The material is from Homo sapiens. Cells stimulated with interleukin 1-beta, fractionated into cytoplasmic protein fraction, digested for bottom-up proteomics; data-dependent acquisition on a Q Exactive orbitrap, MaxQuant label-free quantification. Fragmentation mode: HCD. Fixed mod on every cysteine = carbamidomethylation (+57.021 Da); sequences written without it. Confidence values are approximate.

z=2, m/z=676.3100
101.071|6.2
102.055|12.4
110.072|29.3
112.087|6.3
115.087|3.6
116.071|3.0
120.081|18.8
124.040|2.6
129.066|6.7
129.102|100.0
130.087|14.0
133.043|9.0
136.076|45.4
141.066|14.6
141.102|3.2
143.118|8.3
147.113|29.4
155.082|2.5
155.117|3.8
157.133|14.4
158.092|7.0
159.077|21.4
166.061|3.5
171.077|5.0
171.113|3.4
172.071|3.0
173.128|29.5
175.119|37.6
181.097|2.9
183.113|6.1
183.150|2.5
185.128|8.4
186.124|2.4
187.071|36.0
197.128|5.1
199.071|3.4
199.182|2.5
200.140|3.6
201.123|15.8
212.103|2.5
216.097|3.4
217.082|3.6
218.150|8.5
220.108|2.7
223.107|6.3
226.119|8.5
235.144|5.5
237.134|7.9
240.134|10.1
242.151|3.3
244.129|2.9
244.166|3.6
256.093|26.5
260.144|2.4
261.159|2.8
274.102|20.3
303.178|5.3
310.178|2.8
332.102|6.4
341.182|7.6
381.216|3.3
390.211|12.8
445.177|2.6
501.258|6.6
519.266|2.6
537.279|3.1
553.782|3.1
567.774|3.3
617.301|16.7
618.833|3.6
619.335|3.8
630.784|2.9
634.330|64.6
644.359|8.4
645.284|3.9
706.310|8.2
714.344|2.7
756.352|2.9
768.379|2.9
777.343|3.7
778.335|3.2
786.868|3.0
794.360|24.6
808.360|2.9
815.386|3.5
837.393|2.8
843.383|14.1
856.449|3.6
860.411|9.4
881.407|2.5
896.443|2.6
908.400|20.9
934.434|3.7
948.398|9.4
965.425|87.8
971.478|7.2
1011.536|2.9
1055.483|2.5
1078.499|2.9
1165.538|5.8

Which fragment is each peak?
y1 +R at 175.119 | y2 +Q at 303.178 | y3 +S at 390.211 | y4 +F at 537.279 | y5 +P at 634.330 | y6 +C at 794.360 | y7 +N at 908.400 | y8 +G at 965.425 | y9 +I at 1078.499 | y10 +S at 1165.538 | b2 +GE at 187.071 | b3 +S at 274.102 | y1-NH3 at 158.092 | y4-H2O at 519.266 | y5-NH3 at 617.301 | y6-NH3 at 777.343 | y8-NH3 at 948.398 | b3-H2O at 256.093 | a2 at 159.077 | int IG-CO at 143.118 | int IG at 171.113 | int GN at 172.071 | int SI-CO at 173.128 | int SI-H2O at 183.113 | int ES-H2O at 199.071 | int SI at 201.123 | int SQ at 216.097 | int ES at 217.082 | int GNC at 332.102 | immonium Q at 101.071 | immonium E at 102.055 | immonium R-NH3 at 112.087 | immonium F at 120.081 | immonium C(cam) at 133.043

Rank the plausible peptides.
GESIGNCPFSQR
Match confidence: 99%

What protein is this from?
Chloride intracellular channel protein 4 (CLIC4, Q9Y696), residues 29 to 40; number of other genes with the same peptide: 2.

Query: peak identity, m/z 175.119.
m/z 175.119 is due to y1, that is, the last residue (R), charge 1+.

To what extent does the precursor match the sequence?
The expected m/z is 676.3066, making the error +5.0 ppm.